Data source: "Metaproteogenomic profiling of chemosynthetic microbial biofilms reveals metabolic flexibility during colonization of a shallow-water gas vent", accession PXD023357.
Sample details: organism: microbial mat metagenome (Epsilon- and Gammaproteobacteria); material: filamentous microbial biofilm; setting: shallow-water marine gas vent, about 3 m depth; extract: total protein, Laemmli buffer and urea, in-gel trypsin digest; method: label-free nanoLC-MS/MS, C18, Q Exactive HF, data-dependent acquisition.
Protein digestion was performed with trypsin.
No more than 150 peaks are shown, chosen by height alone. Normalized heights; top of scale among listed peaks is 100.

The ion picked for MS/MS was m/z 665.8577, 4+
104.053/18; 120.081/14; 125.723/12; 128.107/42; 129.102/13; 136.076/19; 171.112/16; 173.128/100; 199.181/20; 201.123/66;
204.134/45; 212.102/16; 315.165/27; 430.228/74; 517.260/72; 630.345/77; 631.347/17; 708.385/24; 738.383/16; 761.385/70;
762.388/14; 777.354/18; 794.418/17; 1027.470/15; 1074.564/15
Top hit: TVNPTSGVVDWIHPAVLIMLSPEGK [probable, 90%]
Theoretical neutral mass: 2659.4044 Da
Explained intensity: 75%
Bond coverage: 7 of 24
Observed mass: 2659.402 Da
Order not shown by the fragments: T1-V2, P4-I18, P22-E23, G24-K25
Peaks accounted for: 173.13 (a2), 630.35 (y6), 430.23 (y4), 517.26 (y5), 761.39 (y7), 201.12 (b2), 204.13 (y2), 315.17 (b3), 104.05 (immonium M), 631.35 (y6 isotope), 171.11 (int AV), 212.10 (int NP), 762.39 (y7 isotope), 129.10 (y1-H2O)